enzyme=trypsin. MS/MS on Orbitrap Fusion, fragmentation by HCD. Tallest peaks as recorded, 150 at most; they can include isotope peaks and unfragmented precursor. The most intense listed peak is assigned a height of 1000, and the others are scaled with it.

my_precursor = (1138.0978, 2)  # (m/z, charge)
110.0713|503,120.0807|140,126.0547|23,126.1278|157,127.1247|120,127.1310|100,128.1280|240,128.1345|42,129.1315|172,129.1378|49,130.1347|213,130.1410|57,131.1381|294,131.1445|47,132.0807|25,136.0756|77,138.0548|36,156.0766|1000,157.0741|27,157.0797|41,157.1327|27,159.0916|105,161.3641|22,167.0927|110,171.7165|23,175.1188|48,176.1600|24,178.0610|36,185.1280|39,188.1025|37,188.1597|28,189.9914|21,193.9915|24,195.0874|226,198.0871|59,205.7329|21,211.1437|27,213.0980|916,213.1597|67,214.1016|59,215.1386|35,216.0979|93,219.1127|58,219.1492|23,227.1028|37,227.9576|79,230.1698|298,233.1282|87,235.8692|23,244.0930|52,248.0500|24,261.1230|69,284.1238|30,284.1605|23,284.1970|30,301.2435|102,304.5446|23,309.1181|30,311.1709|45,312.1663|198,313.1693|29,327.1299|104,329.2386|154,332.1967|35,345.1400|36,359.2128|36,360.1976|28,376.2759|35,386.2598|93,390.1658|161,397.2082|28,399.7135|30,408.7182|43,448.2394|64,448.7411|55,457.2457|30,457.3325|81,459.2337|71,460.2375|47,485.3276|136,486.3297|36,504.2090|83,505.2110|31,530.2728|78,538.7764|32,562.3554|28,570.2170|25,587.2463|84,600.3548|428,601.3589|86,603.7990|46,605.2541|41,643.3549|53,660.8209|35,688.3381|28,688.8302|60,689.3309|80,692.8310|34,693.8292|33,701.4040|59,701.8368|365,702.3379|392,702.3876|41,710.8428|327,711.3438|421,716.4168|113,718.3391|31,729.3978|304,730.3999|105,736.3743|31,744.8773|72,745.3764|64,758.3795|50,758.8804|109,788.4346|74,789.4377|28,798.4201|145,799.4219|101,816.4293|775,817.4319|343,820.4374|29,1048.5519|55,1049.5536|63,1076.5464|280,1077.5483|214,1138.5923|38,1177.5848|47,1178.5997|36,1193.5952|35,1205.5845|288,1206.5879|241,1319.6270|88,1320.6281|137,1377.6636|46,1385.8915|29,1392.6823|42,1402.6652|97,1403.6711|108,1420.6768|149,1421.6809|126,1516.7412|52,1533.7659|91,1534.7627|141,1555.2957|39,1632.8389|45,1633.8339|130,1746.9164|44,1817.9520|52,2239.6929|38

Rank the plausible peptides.
[TMT6plex]-VGVDESPYENTLVLAFVGH
Probability correct: 99%

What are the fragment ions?
156.0766: y1
213.0980: y2
816.4293: b6
110.0713: imm H
600.3548: b4
817.4319: b6 13C
729.3978: b5
230.1698: tag ion
131.1381: tag reporter
1205.5845: b9
1076.5464: b8
1206.5879: b9 13C
128.1280: tag reporter
195.0874: y2-H2O
1077.5483: b8 13C
130.1347: tag reporter
312.1663: y3
129.1315: tag reporter
390.1658: internal PYE
126.1278: tag reporter
329.2386: b1
1420.6768: b11
798.4201: b6-H2O
1534.7627: b12 13C
120.0807: imm F
1320.6281: b10 13C
485.3276: b3
1421.6809: b11 13C
127.1247: tag reporter
1403.6711: b11-H2O 13C
730.3999: b5 13C
327.1299: internal ENT-H2O
301.2435: a1
799.4219: b6-H2O 13C
127.1310: tag reporter
1402.6652: b11-H2O
386.2598: b2
216.0979: internal NT
1533.7659: b12
1319.6270: b10
233.1282: internal PY-CO
601.3589: b4 13C
504.2090: internal PYEN
457.3325: a3
530.2728: y5
136.0756: imm Y
788.4346: a6
459.2337: y4
261.1230: internal PY
213.1597: internal LV
1049.5536: a8 13C
198.0871: internal NT-H2O
214.1016: y2 13C
701.4040: a5
219.1127: internal AF
130.1410: tag reporter
1048.5519: a8
643.3549: y6
244.0930: internal EN
1516.7412: b12-NH3
129.1378: tag reporter
1177.5848: a9
131.1445: tag reporter
1632.8389: b13
128.1345: tag reporter
1392.6823: a11
605.2541: internal PYENT
157.0797: y1 13C
185.1280: internal LA
188.1025: internal NT-CO
345.1400: internal ENT
486.3297: b3 13C
215.1386: internal TL
332.1967: internal LAF
505.2110: internal PYEN 13C
718.3391: internal PYENTL
284.1970: internal VLA
313.1693: y3 13C
789.4377: a6 13C
157.1327: internal LA-CO

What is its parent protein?
DNA damage-binding protein 1 (pic, Q9XYZ5), residues 413 to 431.

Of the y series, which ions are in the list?
y1, y2, y3, y4, y5 and y6.